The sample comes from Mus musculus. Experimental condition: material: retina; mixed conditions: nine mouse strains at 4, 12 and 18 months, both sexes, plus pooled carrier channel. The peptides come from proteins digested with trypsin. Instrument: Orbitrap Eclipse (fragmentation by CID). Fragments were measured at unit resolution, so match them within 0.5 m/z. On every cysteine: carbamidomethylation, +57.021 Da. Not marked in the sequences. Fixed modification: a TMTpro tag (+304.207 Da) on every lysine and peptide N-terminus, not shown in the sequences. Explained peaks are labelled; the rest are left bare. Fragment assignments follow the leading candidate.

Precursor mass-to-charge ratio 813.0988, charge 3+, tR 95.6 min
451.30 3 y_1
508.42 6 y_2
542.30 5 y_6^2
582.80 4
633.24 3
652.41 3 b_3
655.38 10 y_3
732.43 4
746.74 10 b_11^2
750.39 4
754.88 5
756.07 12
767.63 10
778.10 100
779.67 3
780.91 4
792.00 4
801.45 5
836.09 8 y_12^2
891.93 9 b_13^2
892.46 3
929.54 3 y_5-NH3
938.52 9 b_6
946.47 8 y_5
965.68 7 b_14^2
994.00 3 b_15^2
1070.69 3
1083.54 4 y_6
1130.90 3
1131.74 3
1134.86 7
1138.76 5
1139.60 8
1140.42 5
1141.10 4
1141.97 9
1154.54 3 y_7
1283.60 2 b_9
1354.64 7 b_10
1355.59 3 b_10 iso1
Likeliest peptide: SFLDGNPTFAHQYFGK
Confidence in the match: 0.99
Mods: only the fixed ones | Calculated mass: 2436.2723 Da | Backbone bonds with an ion: 9 of 15 | Measured neutral mass: 2436.275 Da